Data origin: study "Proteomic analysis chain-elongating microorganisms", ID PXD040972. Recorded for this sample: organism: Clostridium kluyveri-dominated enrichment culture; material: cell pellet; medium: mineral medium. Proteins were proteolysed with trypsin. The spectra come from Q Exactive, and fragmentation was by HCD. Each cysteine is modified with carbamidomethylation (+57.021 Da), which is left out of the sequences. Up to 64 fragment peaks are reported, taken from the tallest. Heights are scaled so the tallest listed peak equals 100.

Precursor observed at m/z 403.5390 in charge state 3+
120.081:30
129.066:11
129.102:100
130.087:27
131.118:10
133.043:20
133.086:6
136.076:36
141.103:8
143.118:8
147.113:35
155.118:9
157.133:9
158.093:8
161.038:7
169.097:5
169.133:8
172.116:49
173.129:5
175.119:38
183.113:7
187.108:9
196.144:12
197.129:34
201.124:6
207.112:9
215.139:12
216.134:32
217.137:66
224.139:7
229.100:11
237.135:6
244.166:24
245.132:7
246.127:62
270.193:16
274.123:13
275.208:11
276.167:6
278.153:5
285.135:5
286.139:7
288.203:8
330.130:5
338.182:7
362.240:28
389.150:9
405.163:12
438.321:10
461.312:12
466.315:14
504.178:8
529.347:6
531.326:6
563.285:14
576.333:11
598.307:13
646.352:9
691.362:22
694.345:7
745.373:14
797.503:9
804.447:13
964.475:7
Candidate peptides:
* MICLDDVSKK [0.99]
PTMs: only the fixed ones; Formula: C50H89N13O17S2; Calculated monoisotopic mass: 1207.5941 Da; Mass error: +0.9 ppm; Share of listed intensity explained: 38%; Bond coverage: 8 of 9; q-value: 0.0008; Measured neutral mass: 1207.595 Da; Residues whose order the peaks leave open: M1-I2
Fragment matches: 147.113 -> y1 | 275.208 -> y2 | 362.240 -> y3 | 461.312 -> y4 | 576.333 -> y5 | 691.362 -> y6 | 804.447 -> y7 | 964.475 -> y8 | 245.132 -> b2 | 405.163 -> b3 | 129.102 -> y1-H2O | 130.087 -> y1-NH3 | 217.137 -> a2 | 330.130 -> internal DDV | 389.150 -> internal CLD | 504.178 -> internal CLDD | 133.043 -> imm(C(cam))